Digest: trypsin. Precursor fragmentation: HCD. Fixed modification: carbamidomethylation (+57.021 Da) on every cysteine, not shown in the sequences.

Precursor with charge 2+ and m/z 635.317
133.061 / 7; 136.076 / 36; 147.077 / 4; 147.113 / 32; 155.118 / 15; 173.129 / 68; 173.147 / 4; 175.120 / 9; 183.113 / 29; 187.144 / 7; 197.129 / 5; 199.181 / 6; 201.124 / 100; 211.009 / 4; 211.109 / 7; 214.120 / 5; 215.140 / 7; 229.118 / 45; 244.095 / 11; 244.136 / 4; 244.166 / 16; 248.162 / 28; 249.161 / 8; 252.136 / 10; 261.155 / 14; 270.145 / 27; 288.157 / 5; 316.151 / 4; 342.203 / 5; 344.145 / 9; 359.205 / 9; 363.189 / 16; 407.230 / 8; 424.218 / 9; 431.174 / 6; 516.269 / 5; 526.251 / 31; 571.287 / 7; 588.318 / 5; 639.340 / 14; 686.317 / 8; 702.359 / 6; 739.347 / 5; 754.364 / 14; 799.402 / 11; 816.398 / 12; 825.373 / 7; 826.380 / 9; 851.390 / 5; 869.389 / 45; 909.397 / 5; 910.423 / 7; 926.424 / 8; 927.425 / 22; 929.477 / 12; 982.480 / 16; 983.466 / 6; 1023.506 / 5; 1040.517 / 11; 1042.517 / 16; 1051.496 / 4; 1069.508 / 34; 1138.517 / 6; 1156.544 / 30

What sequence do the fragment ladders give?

The precursor at m/z 635.317 with charge 2+ has a neutral mass of 1268.619 Da.

y series | from C-terminus | start H2O + H+ (19.018):
y1 147.113: +128.095 = K
y2 248.162: +101.049 = T
y3 363.189: +115.027 = D
y4 526.251: +163.062 = Y
y5 639.340: +113.089 = L/I
y6 754.364: +115.024 = D
y7 869.389: +115.025 = D
y8 982.480: +113.091 = L/I
y9 1069.508: +87.028 = S
y10 1156.544: +87.036 = S
Interval from the last y ion to the full peptide (MH+): 113.08 = L/I

Beginning at a proton (1.007), read the b ions from the N-terminus:
b2 201.124: +200.117 = a gap that could be L/I + S, or T + V
b3 288.157: +87.033 = S
b5 516.269: +228.112 = a gap that could be D + L/I, or E + V, or M + P

Spectrum assigned to LSSIDDIYDTK (calc. 1268.614 Da). These steps cannot tell L from I.

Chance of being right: 0.99
Matched peaks: 136.08 Imm-Y, 147.11 y1, 173.13 a2, 183.11 b2-H2O, 201.12 b2, 248.16 y2, 270.15 b3-H2O, 288.16 b3, 316.15 SID internal, 363.19 y3, 516.27 b5, 526.25 y4, 639.34 y5, 754.36 y6, 851.39 y7-H2O, 869.39 y7, 982.48 y8, 1051.50 y9-H2O, 1069.51 y9, 1156.54 y10
Probable second peptide in the scan: EVDQLDFYNK, charge 2, m/z 635.80; its peaks: 229.12 b2, 261.16 y2, 344.15 b3, 424.22 y3, 571.29 y4, 686.32 y5, 799.40 y6